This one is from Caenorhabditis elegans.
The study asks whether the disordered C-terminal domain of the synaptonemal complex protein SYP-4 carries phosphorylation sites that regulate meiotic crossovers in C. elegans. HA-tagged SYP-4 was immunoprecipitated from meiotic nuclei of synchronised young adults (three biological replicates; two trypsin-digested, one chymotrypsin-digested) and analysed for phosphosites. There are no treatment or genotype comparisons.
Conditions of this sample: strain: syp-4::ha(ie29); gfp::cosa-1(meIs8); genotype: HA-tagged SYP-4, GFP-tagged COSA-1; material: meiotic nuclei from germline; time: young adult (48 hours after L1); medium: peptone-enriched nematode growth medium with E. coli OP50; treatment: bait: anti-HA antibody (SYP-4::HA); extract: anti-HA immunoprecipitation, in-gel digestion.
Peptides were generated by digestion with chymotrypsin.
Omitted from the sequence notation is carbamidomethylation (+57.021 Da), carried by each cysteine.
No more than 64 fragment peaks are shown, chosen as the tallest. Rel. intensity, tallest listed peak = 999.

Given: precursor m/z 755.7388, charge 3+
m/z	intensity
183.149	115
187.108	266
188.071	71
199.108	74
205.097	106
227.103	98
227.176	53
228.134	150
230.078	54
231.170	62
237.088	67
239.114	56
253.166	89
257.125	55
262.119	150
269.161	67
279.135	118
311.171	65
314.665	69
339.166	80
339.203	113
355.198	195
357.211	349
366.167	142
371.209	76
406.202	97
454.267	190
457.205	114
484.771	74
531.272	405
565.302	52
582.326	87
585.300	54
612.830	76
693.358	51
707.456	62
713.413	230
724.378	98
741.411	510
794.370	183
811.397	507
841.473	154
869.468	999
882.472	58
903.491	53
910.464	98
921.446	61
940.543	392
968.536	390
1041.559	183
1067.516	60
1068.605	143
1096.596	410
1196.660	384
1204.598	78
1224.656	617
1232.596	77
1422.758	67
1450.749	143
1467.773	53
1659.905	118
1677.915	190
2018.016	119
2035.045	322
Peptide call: LRTCPIQVQQPEKVQNDVL
Reliability: 99%
Not ruled out: none
Theoretical neutral mass: 2264.1947 Da; Precursor error: -0.1 ppm; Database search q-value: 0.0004; Protein's organism: Caenorhabditis elegans; Specificity: one end was not made by the enzyme; Residues the ladder does not order: L1-C4, P11-E12, K13-V14, N16-D17, V18-L19
Fragment assignments: 869.468: b7, 1224.656: b10, 741.411: b6, 1096.596: b9, 531.272: b4, 940.543: a8, 968.536: b8, 1196.660: a10, 357.211: EKV internal, 2035.045: b17, 713.413: a6, 355.198: PEK internal, 1677.915: b14, 454.267: PEKV internal, 1041.559: y9, 841.473: a7, 228.134: QV internal, 1068.605: a9, 1450.749: b12, 2018.016: b17-NH3, 1659.905: b14-H2O, 457.205: VQND internal, 339.203: PIQ internal, 227.103: PE internal, 724.378: b6-NH3, 253.166: b2-NH3, 582.326: PEKVQ internal, 612.830: b10++, 371.209: b6++, 199.108: PE-CO internal, 484.771: b8++, 314.665: b5++, 1422.758: a12, 231.170: y2, 257.125: QQ internal, 230.078: ND internal, 903.491: b15++